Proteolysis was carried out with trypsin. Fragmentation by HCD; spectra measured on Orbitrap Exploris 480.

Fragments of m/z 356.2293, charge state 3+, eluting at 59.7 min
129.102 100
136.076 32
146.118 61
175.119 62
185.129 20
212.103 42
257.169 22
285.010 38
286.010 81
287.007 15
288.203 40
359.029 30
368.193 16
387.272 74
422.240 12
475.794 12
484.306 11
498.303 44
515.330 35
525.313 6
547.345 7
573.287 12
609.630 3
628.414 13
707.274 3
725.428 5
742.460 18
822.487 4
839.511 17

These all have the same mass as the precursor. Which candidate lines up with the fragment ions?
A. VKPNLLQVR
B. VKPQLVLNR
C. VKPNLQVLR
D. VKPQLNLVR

VKPNLQVLR, labeled C.

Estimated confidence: high, 99%
Peaks accounted for: y1 (175.119), PN internal (212.103), y2 (288.203), y3 (387.272), b4-NH3 (422.240), y8-NH3(2+) (475.794), y8(2+) (484.306), y4-NH3 (498.303), y4 (515.330), y5 (628.414), y6-NH3 (725.428), y6 (742.460), y7-NH3 (822.487), y7 (839.511)